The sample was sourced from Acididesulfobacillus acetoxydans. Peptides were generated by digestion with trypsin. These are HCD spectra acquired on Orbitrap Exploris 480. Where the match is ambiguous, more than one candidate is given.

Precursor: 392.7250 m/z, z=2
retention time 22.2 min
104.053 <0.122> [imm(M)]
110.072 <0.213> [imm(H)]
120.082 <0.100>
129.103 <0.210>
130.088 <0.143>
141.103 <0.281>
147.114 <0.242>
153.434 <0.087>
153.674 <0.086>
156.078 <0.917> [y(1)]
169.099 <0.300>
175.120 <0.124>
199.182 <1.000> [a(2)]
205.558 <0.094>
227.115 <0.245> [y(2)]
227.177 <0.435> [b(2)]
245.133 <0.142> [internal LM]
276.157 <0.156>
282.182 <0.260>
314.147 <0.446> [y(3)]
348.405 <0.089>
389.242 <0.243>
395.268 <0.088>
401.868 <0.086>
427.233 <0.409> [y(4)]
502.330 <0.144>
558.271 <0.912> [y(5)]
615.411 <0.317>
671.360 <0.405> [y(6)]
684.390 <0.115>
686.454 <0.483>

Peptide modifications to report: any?
No, none.

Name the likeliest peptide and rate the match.
LLMLSAH
Confidence: firm, 99%

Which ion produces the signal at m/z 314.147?
You are looking at y(3) at m/z 314.147, which corresponds to the last 3 residues (SAH), charge 1+.

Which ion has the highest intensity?
At m/z 199.182: a(2), corresponding to the first 2 residues (LL), charge 1+, minus CO.

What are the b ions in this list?
b2.